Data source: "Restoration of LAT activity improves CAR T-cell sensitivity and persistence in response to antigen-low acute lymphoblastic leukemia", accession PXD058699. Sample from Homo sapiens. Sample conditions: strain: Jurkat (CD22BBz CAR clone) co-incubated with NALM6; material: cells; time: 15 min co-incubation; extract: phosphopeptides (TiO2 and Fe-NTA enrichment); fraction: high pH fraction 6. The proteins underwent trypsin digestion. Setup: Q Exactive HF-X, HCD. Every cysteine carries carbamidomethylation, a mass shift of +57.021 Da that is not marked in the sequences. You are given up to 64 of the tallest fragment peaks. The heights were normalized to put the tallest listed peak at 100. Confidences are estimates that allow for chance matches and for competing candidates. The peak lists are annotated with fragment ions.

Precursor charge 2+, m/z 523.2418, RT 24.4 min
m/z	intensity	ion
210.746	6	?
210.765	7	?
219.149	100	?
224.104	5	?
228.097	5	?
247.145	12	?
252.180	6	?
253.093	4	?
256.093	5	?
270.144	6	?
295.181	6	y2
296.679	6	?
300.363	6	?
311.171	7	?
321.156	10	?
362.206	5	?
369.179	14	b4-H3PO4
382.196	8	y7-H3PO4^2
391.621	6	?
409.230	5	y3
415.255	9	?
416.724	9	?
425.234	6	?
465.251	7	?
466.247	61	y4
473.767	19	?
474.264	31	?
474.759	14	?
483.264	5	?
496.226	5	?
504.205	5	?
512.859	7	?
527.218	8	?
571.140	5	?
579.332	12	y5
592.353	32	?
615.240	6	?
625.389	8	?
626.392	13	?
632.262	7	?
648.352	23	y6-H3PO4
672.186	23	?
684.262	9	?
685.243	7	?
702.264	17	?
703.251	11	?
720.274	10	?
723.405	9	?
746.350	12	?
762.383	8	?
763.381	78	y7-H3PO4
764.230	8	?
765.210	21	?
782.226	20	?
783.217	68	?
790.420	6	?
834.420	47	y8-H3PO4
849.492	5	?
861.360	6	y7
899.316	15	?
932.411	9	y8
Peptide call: IADS[Phospho]IGNNR[Label:13C(6)] 0.99
Modified residues: phosphorylation on S4 and a heavy SILAC label on R9
Formula: C32[13C]6H67N14O18P
Monoisotopic mass: 1044.4697 Da
Precursor error: -0.6 ppm
Share of listed intensity explained: 30%
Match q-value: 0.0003
From protein: Protein NEDD1 (NEDD1, Q8NHV4)
Species: Homo sapiens